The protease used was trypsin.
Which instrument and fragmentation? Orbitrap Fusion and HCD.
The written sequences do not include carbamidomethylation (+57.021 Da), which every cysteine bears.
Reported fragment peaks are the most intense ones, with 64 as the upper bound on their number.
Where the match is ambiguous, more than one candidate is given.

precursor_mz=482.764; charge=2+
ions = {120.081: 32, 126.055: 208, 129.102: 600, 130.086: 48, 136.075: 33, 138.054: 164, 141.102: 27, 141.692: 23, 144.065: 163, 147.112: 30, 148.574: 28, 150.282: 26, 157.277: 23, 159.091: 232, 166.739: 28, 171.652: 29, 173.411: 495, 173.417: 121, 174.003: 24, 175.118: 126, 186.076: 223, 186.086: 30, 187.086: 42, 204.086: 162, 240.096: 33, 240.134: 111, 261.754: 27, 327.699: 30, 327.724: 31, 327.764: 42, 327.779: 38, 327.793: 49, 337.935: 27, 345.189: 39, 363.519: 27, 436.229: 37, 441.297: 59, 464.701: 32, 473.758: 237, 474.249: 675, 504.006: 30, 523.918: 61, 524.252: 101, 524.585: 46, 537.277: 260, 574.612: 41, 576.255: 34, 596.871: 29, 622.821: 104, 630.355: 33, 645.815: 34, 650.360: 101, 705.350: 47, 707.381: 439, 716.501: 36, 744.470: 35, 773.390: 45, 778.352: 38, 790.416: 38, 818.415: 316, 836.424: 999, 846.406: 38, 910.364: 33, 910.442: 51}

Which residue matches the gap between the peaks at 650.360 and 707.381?
The peaks are 57.021 apart, matching glycine (G) with residue mass 57.021.

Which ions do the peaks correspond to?
175.118 → y1+ +R
436.229 → y3+ +FN
537.277 → y4+ +T
650.360 → y5+ +L
707.381 → y6+ +G
836.424 → y7+ +E
345.189 → y6-H2O++
818.415 → y7-H2O+
240.134 → b2-H2O+
473.758 → parent-H2O++
474.249 → parent-NH3++
120.081 → immonium F

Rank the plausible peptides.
{"KEGLTFNR": "99%"}

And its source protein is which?
GDP-fucose protein O-fucosyltransferase 3 (FUT10, Q6P4F1), residues 65 to 72.

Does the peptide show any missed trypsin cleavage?
1, C-terminal to K1.

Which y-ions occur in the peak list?
y1, y3, y4, y5, y6 and y7.

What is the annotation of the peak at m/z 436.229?
The ion y3+ gives the peak at m/z 436.229; it corresponds to the last 3 residues (FNR), charge 1+.